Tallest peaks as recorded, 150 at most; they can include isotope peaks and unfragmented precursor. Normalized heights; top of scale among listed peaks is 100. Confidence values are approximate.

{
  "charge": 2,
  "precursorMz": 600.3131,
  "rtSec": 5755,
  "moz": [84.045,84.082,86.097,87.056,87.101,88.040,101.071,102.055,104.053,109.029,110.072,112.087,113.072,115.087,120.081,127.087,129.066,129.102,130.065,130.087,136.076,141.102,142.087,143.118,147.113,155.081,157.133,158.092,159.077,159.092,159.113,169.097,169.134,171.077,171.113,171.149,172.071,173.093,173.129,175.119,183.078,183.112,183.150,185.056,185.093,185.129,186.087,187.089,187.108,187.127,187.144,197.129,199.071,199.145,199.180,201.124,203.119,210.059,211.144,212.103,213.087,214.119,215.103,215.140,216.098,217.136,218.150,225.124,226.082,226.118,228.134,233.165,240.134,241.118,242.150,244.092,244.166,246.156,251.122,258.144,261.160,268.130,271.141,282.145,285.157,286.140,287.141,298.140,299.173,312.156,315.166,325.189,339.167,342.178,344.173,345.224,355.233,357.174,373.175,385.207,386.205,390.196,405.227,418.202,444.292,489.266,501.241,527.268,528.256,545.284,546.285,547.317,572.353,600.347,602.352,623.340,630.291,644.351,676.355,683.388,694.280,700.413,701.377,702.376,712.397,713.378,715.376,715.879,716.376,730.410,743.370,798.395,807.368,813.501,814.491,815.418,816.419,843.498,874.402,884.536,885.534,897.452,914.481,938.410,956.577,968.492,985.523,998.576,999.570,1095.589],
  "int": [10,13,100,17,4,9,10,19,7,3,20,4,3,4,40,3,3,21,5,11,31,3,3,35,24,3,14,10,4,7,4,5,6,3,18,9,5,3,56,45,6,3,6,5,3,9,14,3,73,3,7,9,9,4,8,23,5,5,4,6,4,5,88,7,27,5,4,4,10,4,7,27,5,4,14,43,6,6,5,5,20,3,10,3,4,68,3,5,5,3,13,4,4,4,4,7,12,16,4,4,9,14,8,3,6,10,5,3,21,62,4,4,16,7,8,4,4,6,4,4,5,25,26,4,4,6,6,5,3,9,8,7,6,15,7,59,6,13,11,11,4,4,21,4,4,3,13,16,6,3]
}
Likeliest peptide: DVAVNGVPSWR
Assignment confidence: 99%
Other possibilities: -
Mods: none
Elemental formula: C53H82N16O16
Calculated mass: 1198.6095 Da
Taxon: Caenorhabditis elegans
Order taken from the database: D1-V2, P8-W10
Fragment matches: {"175.119": "y1", "545.284": "y4", "644.351": "y5", "701.377": "y6", "815.418": "y7", "914.481": "y8", "985.523": "y9", "215.103": "b2", "286.140": "b3", "385.207": "b4", "158.092": "y1-NH3", "344.173": "y2-NH3", "527.268": "y4-H2O", "528.256": "y4-NH3", "798.395": "y7-NH3", "897.452": "y8-NH3", "968.492": "y9-NH3", "268.130": "b3-H2O", "88.040": "a1", "187.108": "a2", "258.144": "a3", "271.141": "int. VNG", "285.157": "int. AVN", "342.178": "int. AVNG", "87.056": "Imm-N", "112.087": "Imm-R-NH3", "159.092": "Imm-W", "287.141": "b3 isotope", "546.285": "y4 isotope", "702.376": "y6 isotope", "816.419": "y7 isotope"}
Likely interfering peptide: SLNALQQVVAR [z=2] - b2 201.124, y2 246.156, b3 315.166, y3 345.224, b4 386.205, y4 444.292, y5 572.353, y6 700.413, y8 884.536, y9 998.576

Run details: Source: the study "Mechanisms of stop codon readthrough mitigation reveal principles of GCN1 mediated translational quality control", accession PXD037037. Species listed for the study: Caenorhabditis elegans and Homo sapiens. Digestion of the proteins employed trypsin. For these measurements the instrument was Q Exactive HF and fragmentation was done by HCD.